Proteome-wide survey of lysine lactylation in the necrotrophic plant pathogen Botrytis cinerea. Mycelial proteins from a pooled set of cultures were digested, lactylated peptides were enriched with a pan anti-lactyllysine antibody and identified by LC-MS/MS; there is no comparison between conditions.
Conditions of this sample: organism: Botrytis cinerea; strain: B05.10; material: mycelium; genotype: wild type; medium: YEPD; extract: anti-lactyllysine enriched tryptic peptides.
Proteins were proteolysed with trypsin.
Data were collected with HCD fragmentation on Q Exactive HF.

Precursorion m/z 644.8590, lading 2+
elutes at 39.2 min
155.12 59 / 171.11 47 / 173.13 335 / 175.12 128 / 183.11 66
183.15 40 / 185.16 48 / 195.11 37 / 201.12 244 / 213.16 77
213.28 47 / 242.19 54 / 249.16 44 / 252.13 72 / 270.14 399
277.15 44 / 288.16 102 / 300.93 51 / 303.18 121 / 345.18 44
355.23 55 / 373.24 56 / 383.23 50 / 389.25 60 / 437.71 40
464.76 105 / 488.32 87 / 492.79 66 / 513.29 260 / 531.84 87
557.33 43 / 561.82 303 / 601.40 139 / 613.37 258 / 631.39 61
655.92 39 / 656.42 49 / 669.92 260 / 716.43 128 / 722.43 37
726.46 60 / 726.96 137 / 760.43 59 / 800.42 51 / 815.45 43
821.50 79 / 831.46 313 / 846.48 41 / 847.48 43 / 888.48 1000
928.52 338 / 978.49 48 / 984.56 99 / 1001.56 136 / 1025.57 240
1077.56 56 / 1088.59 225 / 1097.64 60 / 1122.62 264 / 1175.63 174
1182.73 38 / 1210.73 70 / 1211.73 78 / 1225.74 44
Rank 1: ISSIGDDLVK[+86.0368]R
Chance of being right: 90%
Mods: hydroxyisobutyrylation on K10
Molecular formula: C55H97N15O20
Monoisotopic mass: 1287.7034 Da
Mass error: +0.0 ppm
Intensity explained: 48%
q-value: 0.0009
Peak assignments:
155.12 59 "?" / 171.11 47 "int(IG)" / 173.13 335 "a2" / 175.12 128 "y1" / 183.11 66 "b2-H2O"
183.15 40 "?" / 185.16 48 "int(LV-CO)" / 195.11 37 "?" / 201.12 244 "b2" / 213.16 77 "int(LV)"
213.28 47 "?" / 242.19 54 "?" / 249.16 44 "?" / 252.13 72 "?" / 270.14 399 "b3-H2O"
277.15 44 "?" / 288.16 102 "b3" / 300.93 51 "?" / 303.18 121 "?" / 345.18 44 "int(SSIG)"
355.23 55 "?" / 373.24 56 "?" / 383.23 50 "b4-H2O" / 389.25 60 "y2" / 437.71 40 "?"
464.76 105 "?" / 488.32 87 "y3" / 492.79 66 "?" / 513.29 260 "?" / 531.84 87 "?"
557.33 43 "?" / 561.82 303 "?" / 601.40 139 "y4" / 613.37 258 "?" / 631.39 61 "?"
655.92 39 "?" / 656.42 49 "?" / 669.92 260 "?" / 716.43 128 "y5" / 722.43 37 "?"
726.46 60 "?" / 726.96 137 "?" / 760.43 59 "?" / 800.42 51 "?" / 815.45 43 "?"
821.50 79 "?" / 831.46 313 "y6" / 846.48 41 "?" / 847.48 43 "?" / 888.48 1000 "y7"
928.52 338 "?" / 978.49 48 "?" / 984.56 99 "?" / 1001.56 136 "y8" / 1025.57 240 "?"
1077.56 56 "?" / 1088.59 225 "y9" / 1097.64 60 "?" / 1122.62 264 "?" / 1175.63 174 "y10"
1182.73 38 "?" / 1210.73 70 "?" / 1211.73 78 "?" / 1225.74 44 "?"